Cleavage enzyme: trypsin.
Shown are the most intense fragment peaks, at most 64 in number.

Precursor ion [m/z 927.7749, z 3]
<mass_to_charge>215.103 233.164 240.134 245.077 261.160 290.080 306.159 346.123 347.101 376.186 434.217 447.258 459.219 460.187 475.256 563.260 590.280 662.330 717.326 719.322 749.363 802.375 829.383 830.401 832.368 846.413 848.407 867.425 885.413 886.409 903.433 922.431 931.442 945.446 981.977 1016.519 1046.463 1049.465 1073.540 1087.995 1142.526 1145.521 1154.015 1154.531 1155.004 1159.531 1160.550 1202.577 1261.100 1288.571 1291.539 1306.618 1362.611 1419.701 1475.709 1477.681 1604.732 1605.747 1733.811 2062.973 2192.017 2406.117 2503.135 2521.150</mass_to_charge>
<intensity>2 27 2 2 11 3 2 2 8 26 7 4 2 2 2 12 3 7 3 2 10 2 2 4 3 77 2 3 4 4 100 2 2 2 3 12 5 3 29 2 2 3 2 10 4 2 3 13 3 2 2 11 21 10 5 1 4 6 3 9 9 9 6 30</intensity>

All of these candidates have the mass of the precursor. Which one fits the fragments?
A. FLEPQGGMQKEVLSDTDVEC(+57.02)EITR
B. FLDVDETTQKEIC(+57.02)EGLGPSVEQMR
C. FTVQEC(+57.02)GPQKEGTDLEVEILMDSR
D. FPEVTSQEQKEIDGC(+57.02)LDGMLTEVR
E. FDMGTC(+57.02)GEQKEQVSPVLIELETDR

B, namely FLDVDETTQKEIC(+57.02)EGLGPSVEQMR.

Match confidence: 99%
Assigned peaks: [(903.433, "y8"), (846.413, "y7"), (2521.150, "y22"), (1073.540, "y10"), (233.164, "a2"), (376.186, "b3"), (1362.611, "y12"), (1202.577, "y11"), (563.260, "y4"), (1016.519, "y9"), (1306.618, "b11"), (261.160, "b2"), (749.363, "y6"), (1419.701, "b12"), (2406.117, "y21"), (2192.017, "y19"), (2062.973, "y18"), (347.101, "internal C(+57.02)EG"), (434.217, "y3"), (662.330, "y5"), (1605.747, "y14 isotope"), (2503.135, "y22-H2O"), (1475.709, "y13"), (447.258, "a4"), (886.409, "y8-NH3"), (1604.732, "y14"), (885.413, "y8-H2O"), (1145.521, "y20-NH3++"), (290.080, "internal C(+57.02)E"), (1160.550, "b10-NH3"), (1049.465, "b9"), (590.280, "b5"), (719.322, "b6"), (245.077, "internal DE"), (475.256, "b4"), (306.159, "y2"), (922.431, "y16-NH3++"), (1087.995, "y19-NH3++"), (460.187, "internal IC(+57.02)EG"), (829.383, "y7-NH3"), (931.442, "b16-NH3++"), (215.103, "internal DV"), (346.123, "internal DET")]